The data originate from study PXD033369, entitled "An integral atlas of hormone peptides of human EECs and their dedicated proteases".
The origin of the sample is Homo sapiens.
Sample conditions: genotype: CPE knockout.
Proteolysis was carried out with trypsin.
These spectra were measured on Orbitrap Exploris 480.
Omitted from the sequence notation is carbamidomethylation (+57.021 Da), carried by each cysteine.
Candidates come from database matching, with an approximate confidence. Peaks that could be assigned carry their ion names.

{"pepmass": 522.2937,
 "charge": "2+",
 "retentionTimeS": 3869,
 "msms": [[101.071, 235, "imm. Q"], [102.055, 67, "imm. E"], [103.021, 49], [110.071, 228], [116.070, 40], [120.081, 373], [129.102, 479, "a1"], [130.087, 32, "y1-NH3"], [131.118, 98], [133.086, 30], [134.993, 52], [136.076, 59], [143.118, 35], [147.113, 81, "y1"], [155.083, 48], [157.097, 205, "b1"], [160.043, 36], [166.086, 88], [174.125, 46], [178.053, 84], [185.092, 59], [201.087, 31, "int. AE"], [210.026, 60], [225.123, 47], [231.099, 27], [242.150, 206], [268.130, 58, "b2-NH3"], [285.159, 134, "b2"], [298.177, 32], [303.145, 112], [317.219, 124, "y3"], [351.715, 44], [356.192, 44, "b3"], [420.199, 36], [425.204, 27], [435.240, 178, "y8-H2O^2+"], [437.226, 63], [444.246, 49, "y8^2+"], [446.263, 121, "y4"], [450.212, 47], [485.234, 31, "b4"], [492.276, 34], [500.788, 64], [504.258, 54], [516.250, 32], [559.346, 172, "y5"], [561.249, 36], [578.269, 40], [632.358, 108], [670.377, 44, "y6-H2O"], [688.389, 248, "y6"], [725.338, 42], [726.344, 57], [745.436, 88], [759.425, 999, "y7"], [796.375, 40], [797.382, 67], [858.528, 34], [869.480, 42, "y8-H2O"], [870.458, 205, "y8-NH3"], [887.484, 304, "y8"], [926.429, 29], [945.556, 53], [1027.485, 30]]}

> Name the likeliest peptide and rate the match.
(+43.01)-LQAEIEGLK, fairly high

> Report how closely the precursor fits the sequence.
The calculated m/z equals 522.2902; accordingly, the error equals +6.7 ppm.

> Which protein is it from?
Keratin, type II cytoskeletal 8 (KRT8, P05787), residues 317 to 325.

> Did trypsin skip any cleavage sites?
Zero missed sites.